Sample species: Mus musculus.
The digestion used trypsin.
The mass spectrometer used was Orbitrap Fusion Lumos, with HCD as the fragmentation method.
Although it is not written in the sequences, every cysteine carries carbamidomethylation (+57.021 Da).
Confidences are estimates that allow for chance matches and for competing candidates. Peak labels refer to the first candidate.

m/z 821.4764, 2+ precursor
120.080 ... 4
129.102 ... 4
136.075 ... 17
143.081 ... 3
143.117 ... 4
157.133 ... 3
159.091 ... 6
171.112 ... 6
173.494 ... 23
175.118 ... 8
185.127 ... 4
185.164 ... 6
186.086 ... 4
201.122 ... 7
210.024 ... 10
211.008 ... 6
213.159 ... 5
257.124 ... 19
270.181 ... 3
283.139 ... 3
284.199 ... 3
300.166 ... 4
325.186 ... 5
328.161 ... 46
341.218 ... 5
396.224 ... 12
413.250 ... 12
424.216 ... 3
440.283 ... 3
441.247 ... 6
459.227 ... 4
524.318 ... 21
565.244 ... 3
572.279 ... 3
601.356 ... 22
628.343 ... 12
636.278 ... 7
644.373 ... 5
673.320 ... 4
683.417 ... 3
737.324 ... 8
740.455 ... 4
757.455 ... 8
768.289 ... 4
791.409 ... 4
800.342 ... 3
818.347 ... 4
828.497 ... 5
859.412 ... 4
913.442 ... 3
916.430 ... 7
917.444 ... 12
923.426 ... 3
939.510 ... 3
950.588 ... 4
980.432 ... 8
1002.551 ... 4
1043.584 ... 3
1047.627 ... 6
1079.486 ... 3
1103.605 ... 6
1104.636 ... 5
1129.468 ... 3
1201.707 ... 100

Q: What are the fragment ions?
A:
* 175.12 = y1
* 683.42 = y6
* 740.46 = y7
* 950.59 = y9
* 1047.63 = y10
* 524.32 = y10(2+)
* 1104.64 = y11
* 1201.71 = y12
* 601.36 = y12(2+)
* 757.46 = y15(2+)
* 257.12 = b3
* 328.16 = b4
* 441.25 = b5
* 424.22 = b5-NH3
* 300.17 = a4
* 413.25 = a5
* 143.12 = LG-CO internal
* 157.13 = AI-CO internal
* 171.11 = LG internal
* 185.13 = AI internal
* 186.09 = GQ internal
* 284.20 = ILG internal

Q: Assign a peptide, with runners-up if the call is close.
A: AGQAIPGPPLGPILGQR (confident, 99%)

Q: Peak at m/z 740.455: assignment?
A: Peak at m/z 740.455, assigned y7: the last 7 residues (GPILGQR), charge 1+.

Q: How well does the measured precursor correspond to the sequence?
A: The calculated m/z comes out at 821.4754, for an error of +1.2 ppm.

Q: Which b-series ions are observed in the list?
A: b3, b4 and b5.

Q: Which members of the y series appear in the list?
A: y1, y6, y7, y9, y10, y11, y12 and y15.